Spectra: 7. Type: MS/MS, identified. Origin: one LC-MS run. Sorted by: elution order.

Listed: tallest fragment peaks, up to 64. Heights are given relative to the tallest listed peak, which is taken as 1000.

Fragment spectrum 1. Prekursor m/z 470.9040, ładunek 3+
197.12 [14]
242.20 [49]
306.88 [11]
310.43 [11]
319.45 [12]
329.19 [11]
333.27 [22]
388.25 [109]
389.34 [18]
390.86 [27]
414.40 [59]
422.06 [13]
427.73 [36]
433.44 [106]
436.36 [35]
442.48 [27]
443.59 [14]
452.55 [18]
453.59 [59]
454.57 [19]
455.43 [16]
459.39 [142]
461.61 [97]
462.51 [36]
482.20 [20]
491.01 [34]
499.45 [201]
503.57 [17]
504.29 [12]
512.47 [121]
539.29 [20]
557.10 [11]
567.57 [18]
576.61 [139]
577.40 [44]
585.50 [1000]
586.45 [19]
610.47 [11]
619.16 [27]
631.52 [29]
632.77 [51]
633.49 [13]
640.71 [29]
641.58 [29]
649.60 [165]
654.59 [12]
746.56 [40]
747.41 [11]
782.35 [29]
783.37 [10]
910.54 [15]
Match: LKGDNHDQDAGIK
Est. probability: 99%
Could also be: nothing close
Explained peaks:
197.12 [14] unassigned
242.20 [49] unassigned
306.88 [11] unassigned
310.43 [11] unassigned
319.45 [12] unassigned
329.19 [11] unassigned
333.27 [22] unassigned
388.25 [109] y4
389.34 [18] y4+i
390.86 [27] unassigned
414.40 [59] b4
422.06 [13] unassigned
427.73 [36] unassigned
433.44 [106] y8-H2O^2 or y12^3
436.36 [35] unassigned
442.48 [27] y8^2
443.59 [14] unassigned
452.55 [18] unassigned
453.59 [59] unassigned
454.57 [19] unassigned
455.43 [16] unassigned
459.39 [142] unassigned
461.61 [97] unassigned
462.51 [36] unassigned
482.20 [20] unassigned
491.01 [34] unassigned
499.45 [201] y9^2
503.57 [17] unassigned
504.29 [12] unassigned
512.47 [121] b9^2
539.29 [20] unassigned
557.10 [11] unassigned
567.57 [18] unassigned
576.61 [139] b11^2 or y11-H2O^2
577.40 [44] unassigned
585.50 [1000] y11^2
586.45 [19] unassigned
610.47 [11] unassigned
619.16 [27] unassigned
631.52 [29] y6
632.77 [51] unassigned
633.49 [13] unassigned
640.71 [29] unassigned
641.58 [29] unassigned
649.60 [165] y12^2
654.59 [12] unassigned
746.56 [40] y7
747.41 [11] y7+i
782.35 [29] unassigned
783.37 [10] unassigned
910.54 [15] unassigned

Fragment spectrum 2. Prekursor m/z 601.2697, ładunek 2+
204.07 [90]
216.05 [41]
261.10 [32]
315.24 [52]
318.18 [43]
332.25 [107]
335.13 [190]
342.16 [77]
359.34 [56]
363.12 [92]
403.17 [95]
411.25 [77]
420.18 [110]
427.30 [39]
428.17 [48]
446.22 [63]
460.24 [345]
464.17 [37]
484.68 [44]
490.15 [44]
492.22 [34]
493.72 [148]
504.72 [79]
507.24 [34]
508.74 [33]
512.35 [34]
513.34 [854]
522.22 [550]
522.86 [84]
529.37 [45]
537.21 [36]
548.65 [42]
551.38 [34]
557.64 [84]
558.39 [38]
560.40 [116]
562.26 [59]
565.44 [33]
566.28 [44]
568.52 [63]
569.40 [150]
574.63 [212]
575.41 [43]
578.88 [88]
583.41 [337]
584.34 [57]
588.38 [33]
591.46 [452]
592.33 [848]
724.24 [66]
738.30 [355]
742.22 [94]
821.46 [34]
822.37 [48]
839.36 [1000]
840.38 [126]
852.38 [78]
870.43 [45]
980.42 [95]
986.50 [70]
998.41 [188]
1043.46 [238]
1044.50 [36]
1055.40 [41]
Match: ASGYTMMGAQGK
Est. probability: 99%
Could also be: nothing close
Explained peaks:
204.07 [90] y2
216.05 [41] b3
261.10 [32] unassigned
315.24 [52] y3-NH3
318.18 [43] unassigned
332.25 [107] y3
335.13 [190] unassigned
342.16 [77] unassigned
359.34 [56] unassigned
363.12 [92] unassigned
403.17 [95] y4
411.25 [77] unassigned
420.18 [110] unassigned
427.30 [39] unassigned
428.17 [48] unassigned
446.22 [63] unassigned
460.24 [345] y5
464.17 [37] unassigned
484.68 [44] unassigned
490.15 [44] unassigned
492.22 [34] unassigned
493.72 [148] y9^2
504.72 [79] unassigned
507.24 [34] unassigned
508.74 [33] unassigned
512.35 [34] unassigned
513.34 [854] y10-H2O^2
522.22 [550] y10^2
522.86 [84] unassigned
529.37 [45] unassigned
537.21 [36] unassigned
548.65 [42] unassigned
551.38 [34] unassigned
557.64 [84] unassigned
558.39 [38] unassigned
560.40 [116] unassigned
562.26 [59] unassigned
565.44 [33] unassigned
566.28 [44] unassigned
568.52 [63] unassigned
569.40 [150] unassigned
574.63 [212] unassigned
575.41 [43] unassigned
578.88 [88] unassigned
583.41 [337] unassigned
584.34 [57] unassigned
588.38 [33] unassigned
591.46 [452] y6
592.33 [848] prec-H2O^2
724.24 [66] b7-H2O
738.30 [355] unassigned
742.22 [94] b7
821.46 [34] unassigned
822.37 [48] unassigned
839.36 [1000] unassigned
840.38 [126] unassigned
852.38 [78] b9-H2O
870.43 [45] b9
980.42 [95] b10-H2O
986.50 [70] y9
998.41 [188] b10
1043.46 [238] y10
1044.50 [36] y10+i
1055.40 [41] b11

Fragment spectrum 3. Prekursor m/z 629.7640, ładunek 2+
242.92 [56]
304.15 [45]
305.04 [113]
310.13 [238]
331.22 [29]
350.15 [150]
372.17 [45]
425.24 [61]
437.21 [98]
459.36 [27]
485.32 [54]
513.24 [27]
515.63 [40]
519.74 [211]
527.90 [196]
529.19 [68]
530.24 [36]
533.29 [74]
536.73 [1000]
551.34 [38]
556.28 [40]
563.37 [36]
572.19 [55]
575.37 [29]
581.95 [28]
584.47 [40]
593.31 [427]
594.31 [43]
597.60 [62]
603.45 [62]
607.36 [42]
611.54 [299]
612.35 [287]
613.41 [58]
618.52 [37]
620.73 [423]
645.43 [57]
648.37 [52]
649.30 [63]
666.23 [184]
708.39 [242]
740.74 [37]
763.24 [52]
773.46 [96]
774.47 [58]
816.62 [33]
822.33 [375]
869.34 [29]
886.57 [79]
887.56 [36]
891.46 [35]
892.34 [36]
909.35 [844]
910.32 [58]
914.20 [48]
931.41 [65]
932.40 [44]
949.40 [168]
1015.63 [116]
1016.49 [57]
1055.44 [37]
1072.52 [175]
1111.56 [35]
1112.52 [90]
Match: DAYSNDPADYK
Est. probability: 99%
Could also be: nothing close
Explained peaks:
242.92 [56] unassigned
304.15 [45] unassigned
305.04 [113] unassigned
310.13 [238] y2
331.22 [29] unassigned
350.15 [150] b3
372.17 [45] unassigned
425.24 [61] y3
437.21 [98] b4
459.36 [27] unassigned
485.32 [54] unassigned
513.24 [27] unassigned
515.63 [40] unassigned
519.74 [211] unassigned
527.90 [196] y9-H2O^2
529.19 [68] unassigned
530.24 [36] unassigned
533.29 [74] b5-H2O
536.73 [1000] y9^2
551.34 [38] b5
556.28 [40] unassigned
563.37 [36] unassigned
572.19 [55] unassigned
575.37 [29] y5-H2O
581.95 [28] unassigned
584.47 [40] unassigned
593.31 [427] y5
594.31 [43] y5+i
597.60 [62] unassigned
603.45 [62] unassigned
607.36 [42] unassigned
611.54 [299] unassigned
612.35 [287] unassigned
613.41 [58] unassigned
618.52 [37] unassigned
620.73 [423] prec-H2O^2
645.43 [57] unassigned
648.37 [52] unassigned
649.30 [63] b6-NH3
666.23 [184] b6
708.39 [242] y6
740.74 [37] unassigned
763.24 [52] b7
773.46 [96] unassigned
774.47 [58] unassigned
816.62 [33] unassigned
822.33 [375] y7
869.34 [29] unassigned
886.57 [79] unassigned
887.56 [36] unassigned
891.46 [35] y8-H2O
892.34 [36] y8-NH3
909.35 [844] y8
910.32 [58] y8+i
914.20 [48] unassigned
931.41 [65] b9-H2O
932.40 [44] unassigned
949.40 [168] b9
1015.63 [116] unassigned
1016.49 [57] unassigned
1055.44 [37] y9-NH3
1072.52 [175] y9
1111.56 [35] unassigned
1112.52 [90] b10

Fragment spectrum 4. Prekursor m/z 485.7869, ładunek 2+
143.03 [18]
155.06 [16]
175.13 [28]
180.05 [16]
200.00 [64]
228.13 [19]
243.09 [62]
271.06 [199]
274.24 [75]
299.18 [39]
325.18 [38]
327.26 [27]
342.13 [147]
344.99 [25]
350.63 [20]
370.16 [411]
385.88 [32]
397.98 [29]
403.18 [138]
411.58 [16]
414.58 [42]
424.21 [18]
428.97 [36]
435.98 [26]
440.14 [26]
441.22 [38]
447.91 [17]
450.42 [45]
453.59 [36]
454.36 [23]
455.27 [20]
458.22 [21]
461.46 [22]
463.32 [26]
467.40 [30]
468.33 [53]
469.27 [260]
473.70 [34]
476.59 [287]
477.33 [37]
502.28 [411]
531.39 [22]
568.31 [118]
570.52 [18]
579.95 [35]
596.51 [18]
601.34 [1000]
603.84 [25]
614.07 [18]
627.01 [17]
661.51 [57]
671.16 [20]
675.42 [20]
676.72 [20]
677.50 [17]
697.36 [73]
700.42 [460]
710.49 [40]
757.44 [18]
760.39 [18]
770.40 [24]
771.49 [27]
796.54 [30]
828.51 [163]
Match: AAGAVVVEVR
Est. probability: 99%
Could also be: nothing close
Explained peaks:
143.03 [18] unassigned
155.06 [16] unassigned
175.13 [28] y1
180.05 [16] unassigned
200.00 [64] b3
228.13 [19] unassigned
243.09 [62] a4
271.06 [199] b4
274.24 [75] y2
299.18 [39] unassigned
325.18 [38] unassigned
327.26 [27] unassigned
342.13 [147] unassigned
344.99 [25] unassigned
350.63 [20] unassigned
370.16 [411] b5
385.88 [32] unassigned
397.98 [29] unassigned
403.18 [138] y3
411.58 [16] unassigned
414.58 [42] unassigned
424.21 [18] unassigned
428.97 [36] unassigned
435.98 [26] unassigned
440.14 [26] unassigned
441.22 [38] unassigned
447.91 [17] unassigned
450.42 [45] unassigned
453.59 [36] unassigned
454.36 [23] unassigned
455.27 [20] unassigned
458.22 [21] unassigned
461.46 [22] unassigned
463.32 [26] unassigned
467.40 [30] unassigned
468.33 [53] unassigned
469.27 [260] b6
473.70 [34] unassigned
476.59 [287] prec-H2O^2
477.33 [37] unassigned
502.28 [411] y4
531.39 [22] unassigned
568.31 [118] b7
570.52 [18] unassigned
579.95 [35] unassigned
596.51 [18] unassigned
601.34 [1000] y5
603.84 [25] unassigned
614.07 [18] unassigned
627.01 [17] unassigned
661.51 [57] unassigned
671.16 [20] unassigned
675.42 [20] unassigned
676.72 [20] unassigned
677.50 [17] unassigned
697.36 [73] b8
700.42 [460] y6
710.49 [40] unassigned
757.44 [18] unassigned
760.39 [18] unassigned
770.40 [24] unassigned
771.49 [27] y7
796.54 [30] b9
828.51 [163] y8

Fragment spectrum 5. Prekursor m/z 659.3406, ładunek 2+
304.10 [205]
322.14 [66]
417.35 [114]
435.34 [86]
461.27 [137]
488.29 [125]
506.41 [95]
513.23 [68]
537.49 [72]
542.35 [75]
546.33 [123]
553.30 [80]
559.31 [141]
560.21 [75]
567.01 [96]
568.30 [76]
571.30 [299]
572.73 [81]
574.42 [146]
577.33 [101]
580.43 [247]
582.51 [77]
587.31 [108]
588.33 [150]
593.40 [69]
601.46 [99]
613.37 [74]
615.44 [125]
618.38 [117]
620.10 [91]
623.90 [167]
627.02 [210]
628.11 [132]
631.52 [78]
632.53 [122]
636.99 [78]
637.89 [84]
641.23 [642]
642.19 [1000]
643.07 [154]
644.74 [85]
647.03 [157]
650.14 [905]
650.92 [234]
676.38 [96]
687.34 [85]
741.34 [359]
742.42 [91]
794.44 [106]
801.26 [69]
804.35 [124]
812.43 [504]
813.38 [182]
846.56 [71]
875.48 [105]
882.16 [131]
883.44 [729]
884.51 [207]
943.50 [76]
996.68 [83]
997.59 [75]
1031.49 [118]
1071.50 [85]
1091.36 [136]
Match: ASYLAAVAHGTEK
Est. probability: 99%
Could also be: nothing close
Explained peaks:
304.10 [205] b3-H2O
322.14 [66] b3
417.35 [114] unassigned
435.34 [86] b4
461.27 [137] unassigned
488.29 [125] b5-H2O
506.41 [95] unassigned
513.23 [68] unassigned
537.49 [72] unassigned
542.35 [75] unassigned
546.33 [123] unassigned
553.30 [80] y5-H2O
559.31 [141] b6-H2O
560.21 [75] unassigned
567.01 [96] unassigned
568.30 [76] unassigned
571.30 [299] y5
572.73 [81] unassigned
574.42 [146] unassigned
577.33 [101] b6
580.43 [247] y11^2
582.51 [77] unassigned
587.31 [108] unassigned
588.33 [150] unassigned
593.40 [69] unassigned
601.46 [99] unassigned
613.37 [74] unassigned
615.44 [125] unassigned
618.38 [117] unassigned
620.10 [91] unassigned
623.90 [167] y12^2
627.02 [210] unassigned
628.11 [132] unassigned
631.52 [78] unassigned
632.53 [122] unassigned
636.99 [78] unassigned
637.89 [84] unassigned
641.23 [642] unassigned
642.19 [1000] y6
643.07 [154] y6+i
644.74 [85] unassigned
647.03 [157] unassigned
650.14 [905] prec-H2O^2
650.92 [234] unassigned
676.38 [96] b7
687.34 [85] unassigned
741.34 [359] y7
742.42 [91] y7+i
794.44 [106] y8-H2O
801.26 [69] unassigned
804.35 [124] unassigned
812.43 [504] y8
813.38 [182] y8+i
846.56 [71] unassigned
875.48 [105] unassigned
882.16 [131] unassigned
883.44 [729] y9
884.51 [207] unassigned
943.50 [76] unassigned
996.68 [83] y10
997.59 [75] unassigned
1031.49 [118] unassigned
1071.50 [85] unassigned
1091.36 [136] unassigned

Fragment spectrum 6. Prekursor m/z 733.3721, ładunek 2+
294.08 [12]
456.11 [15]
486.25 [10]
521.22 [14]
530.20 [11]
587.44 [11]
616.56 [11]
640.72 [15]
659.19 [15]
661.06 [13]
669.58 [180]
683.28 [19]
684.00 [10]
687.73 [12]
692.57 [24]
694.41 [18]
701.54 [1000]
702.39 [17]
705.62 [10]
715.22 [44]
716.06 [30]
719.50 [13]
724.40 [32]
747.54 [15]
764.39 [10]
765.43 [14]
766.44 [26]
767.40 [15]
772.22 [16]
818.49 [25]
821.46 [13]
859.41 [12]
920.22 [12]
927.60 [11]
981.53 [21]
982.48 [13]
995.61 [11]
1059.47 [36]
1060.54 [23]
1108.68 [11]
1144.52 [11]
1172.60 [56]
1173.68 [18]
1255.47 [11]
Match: M[Oxidation]RPEEISSIIM[Oxidation]K
Est. probability: 90%
Could also be: nothing close
Explained peaks:
294.08 [12] unassigned
456.11 [15] unassigned
486.25 [10] unassigned
521.22 [14] unassigned
530.20 [11] unassigned
587.44 [11] unassigned
616.56 [11] unassigned
640.72 [15] unassigned
659.19 [15] unassigned
661.06 [13] unassigned
669.58 [180] unassigned
683.28 [19] unassigned
684.00 [10] unassigned
687.73 [12] unassigned
692.57 [24] unassigned
694.41 [18] unassigned
701.54 [1000] unassigned
702.39 [17] unassigned
705.62 [10] unassigned
715.22 [44] unassigned
716.06 [30] unassigned
719.50 [13] unassigned
724.40 [32] prec-H2O^2
747.54 [15] unassigned
764.39 [10] unassigned
765.43 [14] unassigned
766.44 [26] unassigned
767.40 [15] unassigned
772.22 [16] unassigned
818.49 [25] unassigned
821.46 [13] unassigned
859.41 [12] unassigned
920.22 [12] unassigned
927.60 [11] unassigned
981.53 [21] unassigned
982.48 [13] unassigned
995.61 [11] unassigned
1059.47 [36] b9
1060.54 [23] b9+i
1108.68 [11] unassigned
1144.52 [11] unassigned
1172.60 [56] b10
1173.68 [18] b10+i
1255.47 [11] unassigned

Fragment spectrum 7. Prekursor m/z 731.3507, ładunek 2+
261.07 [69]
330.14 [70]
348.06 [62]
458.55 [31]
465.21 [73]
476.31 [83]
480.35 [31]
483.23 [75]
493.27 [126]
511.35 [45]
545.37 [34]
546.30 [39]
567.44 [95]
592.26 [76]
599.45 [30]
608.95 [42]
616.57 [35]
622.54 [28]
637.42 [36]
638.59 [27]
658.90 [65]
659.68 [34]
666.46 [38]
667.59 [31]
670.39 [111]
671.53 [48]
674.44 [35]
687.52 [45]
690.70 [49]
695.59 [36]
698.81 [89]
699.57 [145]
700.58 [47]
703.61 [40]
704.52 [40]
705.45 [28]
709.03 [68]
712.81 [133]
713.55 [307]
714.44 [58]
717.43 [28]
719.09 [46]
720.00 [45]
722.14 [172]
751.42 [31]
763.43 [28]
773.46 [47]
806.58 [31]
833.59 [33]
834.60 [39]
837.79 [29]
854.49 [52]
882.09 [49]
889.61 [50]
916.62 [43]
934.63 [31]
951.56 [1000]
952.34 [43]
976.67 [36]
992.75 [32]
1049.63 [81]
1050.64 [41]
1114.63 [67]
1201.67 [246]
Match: MESYPSTVSYVAK
Est. probability: 99%
Could also be: nothing close
Explained peaks:
261.07 [69] b2
330.14 [70] b3-H2O
348.06 [62] unassigned
458.55 [31] unassigned
465.21 [73] unassigned
476.31 [83] y9^2
480.35 [31] y4
483.23 [75] a4
493.27 [126] b4-H2O
511.35 [45] b4
545.37 [34] unassigned
546.30 [39] unassigned
567.44 [95] y5
592.26 [76] unassigned
599.45 [30] unassigned
608.95 [42] unassigned
616.57 [35] unassigned
622.54 [28] unassigned
637.42 [36] unassigned
638.59 [27] unassigned
658.90 [65] unassigned
659.68 [34] unassigned
666.46 [38] y6
667.59 [31] unassigned
670.39 [111] unassigned
671.53 [48] unassigned
674.44 [35] unassigned
687.52 [45] unassigned
690.70 [49] unassigned
695.59 [36] unassigned
698.81 [89] unassigned
699.57 [145] unassigned
700.58 [47] unassigned
703.61 [40] unassigned
704.52 [40] unassigned
705.45 [28] unassigned
709.03 [68] unassigned
712.81 [133] unassigned
713.55 [307] unassigned
714.44 [58] unassigned
717.43 [28] unassigned
719.09 [46] unassigned
720.00 [45] unassigned
722.14 [172] prec-H2O^2
751.42 [31] unassigned
763.43 [28] unassigned
773.46 [47] unassigned
806.58 [31] unassigned
833.59 [33] unassigned
834.60 [39] unassigned
837.79 [29] unassigned
854.49 [52] y8
882.09 [49] unassigned
889.61 [50] unassigned
916.62 [43] unassigned
934.63 [31] unassigned
951.56 [1000] y9
952.34 [43] unassigned
976.67 [36] unassigned
992.75 [32] unassigned
1049.63 [81] unassigned
1050.64 [41] unassigned
1114.63 [67] y10
1201.67 [246] y11

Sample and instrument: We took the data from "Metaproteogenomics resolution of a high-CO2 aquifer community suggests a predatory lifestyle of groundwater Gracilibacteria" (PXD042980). Sample conditions: organism: groundwater microbial community; material: filtered groundwater biomass; setting: high-CO2 cold-water geyser groundwater; extract: SDS protein extract, in-gel tryptic digest. Enzymatic digestion was performed using trypsin. The mass spectrometer used was LTQ Orbitrap Elite, with CID as the fragmentation method. Fragment m/z values are accurate only to about 0.5.